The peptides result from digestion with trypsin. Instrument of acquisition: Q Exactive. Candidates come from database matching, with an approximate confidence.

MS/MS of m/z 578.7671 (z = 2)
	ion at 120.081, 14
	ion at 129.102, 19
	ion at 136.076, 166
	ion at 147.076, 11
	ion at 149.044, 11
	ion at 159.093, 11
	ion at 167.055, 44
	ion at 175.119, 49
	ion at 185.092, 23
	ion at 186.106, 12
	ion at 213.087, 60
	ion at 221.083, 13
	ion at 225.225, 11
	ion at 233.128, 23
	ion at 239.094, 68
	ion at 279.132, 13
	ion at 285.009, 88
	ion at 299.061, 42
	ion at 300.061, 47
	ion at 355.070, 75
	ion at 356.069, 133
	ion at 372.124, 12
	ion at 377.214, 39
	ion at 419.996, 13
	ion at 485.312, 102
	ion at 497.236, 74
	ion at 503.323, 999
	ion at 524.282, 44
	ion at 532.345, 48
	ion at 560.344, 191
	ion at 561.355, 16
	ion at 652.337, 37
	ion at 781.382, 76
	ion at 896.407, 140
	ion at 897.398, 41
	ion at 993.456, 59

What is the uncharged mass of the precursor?
1155.520 Da, where the mass equals 2 times (m/z − 1.00728).

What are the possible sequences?
YPDEQFTTR
Posterior probability: 99%

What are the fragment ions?
175.119 -> y1+, 377.214 -> y3+, 524.282 -> y4+, 652.337 -> y5+, 781.382 -> y6+, 896.407 -> y7+, 993.456 -> y8+, 497.236 -> y8++, 233.128 -> a2+, 120.081 -> imm(F), 136.076 -> imm(Y)

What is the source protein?
Oxidoreductase, short chain dehydrogenase/reductase family (AFUA_8G05590, Q4WC62, Aspergillus fumigatus), residues 64 to 72.